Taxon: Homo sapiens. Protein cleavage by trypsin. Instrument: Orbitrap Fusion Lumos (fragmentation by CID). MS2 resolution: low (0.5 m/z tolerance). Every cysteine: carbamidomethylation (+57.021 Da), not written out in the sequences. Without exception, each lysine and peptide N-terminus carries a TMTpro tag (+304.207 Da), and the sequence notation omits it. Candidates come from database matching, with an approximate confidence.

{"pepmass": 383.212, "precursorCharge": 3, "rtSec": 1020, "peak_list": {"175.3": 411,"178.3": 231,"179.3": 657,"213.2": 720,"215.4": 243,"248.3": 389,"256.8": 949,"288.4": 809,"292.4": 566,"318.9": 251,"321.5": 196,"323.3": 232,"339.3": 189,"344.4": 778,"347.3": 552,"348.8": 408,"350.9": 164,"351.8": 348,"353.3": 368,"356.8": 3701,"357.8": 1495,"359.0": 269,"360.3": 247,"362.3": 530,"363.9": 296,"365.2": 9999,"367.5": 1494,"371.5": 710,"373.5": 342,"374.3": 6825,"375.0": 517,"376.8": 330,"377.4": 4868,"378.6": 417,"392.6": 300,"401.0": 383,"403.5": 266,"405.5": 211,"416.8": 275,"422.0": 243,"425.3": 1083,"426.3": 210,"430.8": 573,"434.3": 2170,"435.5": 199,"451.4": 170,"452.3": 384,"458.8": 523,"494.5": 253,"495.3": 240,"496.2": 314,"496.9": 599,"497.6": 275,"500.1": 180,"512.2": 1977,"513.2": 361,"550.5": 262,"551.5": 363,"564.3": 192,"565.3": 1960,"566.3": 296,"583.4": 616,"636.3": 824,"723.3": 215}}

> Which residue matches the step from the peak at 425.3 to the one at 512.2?
That is a gap of 86.9, so it matches serine (S) (residue mass 87.0).

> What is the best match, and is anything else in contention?
EMASHLR
Est. probability: 0.99

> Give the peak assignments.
{"y2": 288.4, "y3": 425.3, "y4": 512.2, "y4^2": 256.8, "y5": 583.4, "b1": 434.3, "b2": 565.3, "b3": 636.3, "parent-H2O^3": 377.4, "y3 iso1": 426.3, "b1 iso1": 435.5, "y4 iso1": 513.2}

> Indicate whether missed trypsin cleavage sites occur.
Zero missed sites.

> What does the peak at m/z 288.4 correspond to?
Assignment for m/z 288.4: y2, i.e. the last 2 residues (LR), charge 1+.